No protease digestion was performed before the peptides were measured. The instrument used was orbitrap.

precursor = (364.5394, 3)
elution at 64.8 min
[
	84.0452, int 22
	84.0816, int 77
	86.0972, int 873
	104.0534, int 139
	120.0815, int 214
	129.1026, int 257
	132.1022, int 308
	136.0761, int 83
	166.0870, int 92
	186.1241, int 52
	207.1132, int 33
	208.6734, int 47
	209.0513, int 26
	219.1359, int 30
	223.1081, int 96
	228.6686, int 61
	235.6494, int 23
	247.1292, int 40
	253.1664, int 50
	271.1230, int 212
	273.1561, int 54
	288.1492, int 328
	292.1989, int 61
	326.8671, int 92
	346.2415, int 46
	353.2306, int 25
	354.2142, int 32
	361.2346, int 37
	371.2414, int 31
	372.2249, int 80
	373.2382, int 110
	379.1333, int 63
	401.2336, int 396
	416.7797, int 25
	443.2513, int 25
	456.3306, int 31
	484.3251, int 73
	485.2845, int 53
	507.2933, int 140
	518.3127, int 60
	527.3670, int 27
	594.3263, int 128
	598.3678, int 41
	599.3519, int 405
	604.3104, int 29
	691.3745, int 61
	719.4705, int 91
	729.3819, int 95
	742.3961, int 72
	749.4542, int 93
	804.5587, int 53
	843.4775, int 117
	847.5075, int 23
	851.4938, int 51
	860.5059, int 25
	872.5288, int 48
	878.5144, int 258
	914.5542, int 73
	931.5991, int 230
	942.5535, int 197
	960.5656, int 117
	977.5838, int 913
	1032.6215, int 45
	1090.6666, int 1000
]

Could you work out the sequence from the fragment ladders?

Precursor m/z = 364.5394, charge = 3+, neutral mass = 1090.596 Da.

y series, read from the C-terminus, beginning at water plus a proton (19.018):
y1 166.0870: +147.0692 = F
y2 223.1081: +57.0211 = G
y ion 507.2933: +284.1852 = a gap that may be K + R (this step gives no order)
y ion 594.3263: +87.0330 = S
y ion 691.3745: +97.0482 = P
y ion 960.5656: +269.1911 = a gap that may be L/I + R (this step gives no order)
From the end of the y ladder to the whole peptide (MH+): 131.04 = M

b series | from N-terminus | start H+ (1.007):
b2 288.1492: +287.1419 = a gap that may be M + R, or T + W (this step gives no order)
b3 401.2336: +113.0844 = L/I

b 288.1492 plus y 960.5656 differs from the neutral mass plus two protons by 156.10 = R

These steps get as far as MRLPS[284.1852]GF, leaving the gaps open. Each L may be isoleucine.

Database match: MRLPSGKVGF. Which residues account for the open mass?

- GKV: calculated 284.185, observed 284.1852
The whole peptide comes to 1090.596 Da, against 1090.596 measured.

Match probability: 0.99
Fragment ions: 86.10 imm L/I, 401.23 b3, 288.15 b2, 120.08 imm F, 271.12 b2-NH3, 942.55 y9-H2O, 507.29 y5, 104.05 imm M, 594.33 y6, 960.57 y9, 373.24 a3, 223.11 y2, 166.09 y1, 372.22 int(SGKV), 84.08 imm K-NH3, 691.37 y7, 273.16 int(SGK), 851.49 b8-H2O